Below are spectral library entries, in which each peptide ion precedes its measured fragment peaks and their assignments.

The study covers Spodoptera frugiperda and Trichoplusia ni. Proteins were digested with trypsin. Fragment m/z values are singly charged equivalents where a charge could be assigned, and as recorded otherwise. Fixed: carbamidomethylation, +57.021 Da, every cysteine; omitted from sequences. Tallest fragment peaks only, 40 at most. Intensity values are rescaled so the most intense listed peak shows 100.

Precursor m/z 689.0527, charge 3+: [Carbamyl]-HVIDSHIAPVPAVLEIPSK
> 153.078  15 a1
> 169.098  16 AP internal
> 169.134  13 PV-CO internal
> 178.206  9
> 178.238  11
> 181.072  19 b1
> 197.128  8 PV internal
> 237.134  6
> 268.165  14 APV internal
> 280.140  14 b2
> 331.201  45 y3
> 345.172  16
> 352.678  14
> 358.162  10
> 381.248  6 IAPV internal
> 444.282  13 y4
> 453.210  9 IDSH internal
> 510.295  38 PAVLE internal
> 595.282  7 b5
> 595.382  5
> 623.379  24 PAVLEI internal
> 640.841  9 b12++
> 680.871  11
> 686.407  11 y6
> 706.412  9
> 715.323  15
> 732.344  64 b6
> 785.480  14 y7
> 787.462  11
> 845.431  21 b7
> 856.509  13 y8
> 873.457  16
> 899.434  14
> 899.446  7
> 916.460  20 b8
> 916.474  16
> 953.567  100 y9
> 1112.572  5 b10
> 1149.686  38 y11
> 1220.728  17 y12
Confidence in the match: probable, 85%